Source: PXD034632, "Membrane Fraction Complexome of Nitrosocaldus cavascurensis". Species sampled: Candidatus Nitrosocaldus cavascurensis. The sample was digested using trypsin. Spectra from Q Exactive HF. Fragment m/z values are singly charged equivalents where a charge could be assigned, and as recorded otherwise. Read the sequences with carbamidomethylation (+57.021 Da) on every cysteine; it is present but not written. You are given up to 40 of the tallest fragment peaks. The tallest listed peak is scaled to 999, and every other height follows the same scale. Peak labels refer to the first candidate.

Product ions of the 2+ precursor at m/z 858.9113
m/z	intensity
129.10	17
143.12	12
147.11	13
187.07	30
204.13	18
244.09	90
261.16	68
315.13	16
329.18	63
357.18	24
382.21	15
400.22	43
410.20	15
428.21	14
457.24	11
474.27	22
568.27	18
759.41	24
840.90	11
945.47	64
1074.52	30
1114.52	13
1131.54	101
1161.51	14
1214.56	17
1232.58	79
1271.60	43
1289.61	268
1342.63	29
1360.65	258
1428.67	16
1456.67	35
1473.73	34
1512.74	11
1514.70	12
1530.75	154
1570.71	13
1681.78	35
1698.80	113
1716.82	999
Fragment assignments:
prec 1716.82
y(14) 1289.61
y(15) 1360.65
y(17) 1530.75
y(12) 1131.54
b(3) 244.09
y(13) 1232.58
y(3) 261.16
y(10) 945.47
a(4) 329.18
y(14)-18 1271.60
y(5)-17 400.22
b(16) 1456.67
y(16) 1473.73
b(2) 187.07
y(11) 1074.52
y(15)-18 1342.63
b(4) 357.18
y(8) 759.41
y(6) 474.27
y(2) 204.13
b(7)-18 568.27
y(1)-18 129.10
a(16) 1428.67
b(5)-18 410.20
b(5) 428.21
b(18) 1570.71
y(1) 147.11
b(12) 1114.52
y(6)-17 457.24
y(17)-18 1512.74
Proposed sequence: GEGLAGTGEGEREGGVGGK, very high
Modified residues: none; Elemental formula: C68H113N23O29; Monoisotopic mass: 1715.8075 Da; Precursor error: +0.3 ppm; Intensity explained: 91%; Bonds covered: 14 of 18; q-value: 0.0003; From protein: Uncharacterized protein (NCAV_0539, A0A2K5AQ15); Position in protein: 36-54; Taxon: Candidatus Nitrosocaldus; Measured neutral mass: 1715.808 Da; Order not fixed by the main ion series: G1-E2, G10-E11, G14-V16